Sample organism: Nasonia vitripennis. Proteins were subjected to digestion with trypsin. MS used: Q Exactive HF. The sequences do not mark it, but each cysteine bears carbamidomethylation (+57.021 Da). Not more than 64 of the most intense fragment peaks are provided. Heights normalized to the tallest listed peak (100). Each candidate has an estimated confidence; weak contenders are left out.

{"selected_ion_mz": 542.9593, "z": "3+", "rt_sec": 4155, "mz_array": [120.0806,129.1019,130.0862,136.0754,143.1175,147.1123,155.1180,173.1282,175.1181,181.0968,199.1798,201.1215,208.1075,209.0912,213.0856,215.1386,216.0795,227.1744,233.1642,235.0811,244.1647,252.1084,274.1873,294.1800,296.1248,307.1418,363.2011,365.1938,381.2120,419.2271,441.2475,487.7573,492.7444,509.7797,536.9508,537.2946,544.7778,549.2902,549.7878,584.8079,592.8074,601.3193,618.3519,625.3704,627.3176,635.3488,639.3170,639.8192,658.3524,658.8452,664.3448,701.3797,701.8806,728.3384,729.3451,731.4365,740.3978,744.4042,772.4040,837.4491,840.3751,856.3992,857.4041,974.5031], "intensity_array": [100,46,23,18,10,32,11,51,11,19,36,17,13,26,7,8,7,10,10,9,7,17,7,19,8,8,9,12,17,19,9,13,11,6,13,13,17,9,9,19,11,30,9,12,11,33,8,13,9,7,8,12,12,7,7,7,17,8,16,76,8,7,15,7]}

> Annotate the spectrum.
120.0806 = immonium F; 837.4491 = y7; 173.1282 = int SI-28; 129.1019 = y1-18; 199.1798 = int II-28; 635.3488 = b6-18; 147.1123 = y1; 601.3193 = y10^2; 209.0912 = b2-17; 130.0862 = y1-17; 584.8079 = b11-18^2; 294.1800 = y2; 419.2271 = y7^2; 252.1084 = int NH; 740.3978 = y6; 544.7778 = y9^2; 201.1215 = int SI; 772.4040 = b7-18; 536.9508 = precursor-18^3; 487.7573 = y8^2; 208.1075 = b2-18; 701.8806 = y12^2 isotope; 701.3797 = y12^2; 365.1938 = int INH; 625.3704 = y5; 592.8074 = y10-17^2; 492.7444 = b9-18^2; 227.1744 = int II; 549.7878 = b10-18^2 isotope; 441.2475 = y3; 549.2902 = b10-18^2; 296.1248 = b3-17; 213.0856 = int PD; 974.5031 = y8

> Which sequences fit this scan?
QPSIINHPDLAFFK
Estimated confidence: 0.99
Other contenders: none in contention

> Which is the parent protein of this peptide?
STI1 domain-containing protein (100680118, A0A7M7HAW2), residues 30 to 43.

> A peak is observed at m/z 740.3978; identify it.
The peak at m/z 740.3978 is y6: the last 6 residues (DLAFFK), charge 1+.

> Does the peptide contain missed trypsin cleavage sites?
No missed cleavages.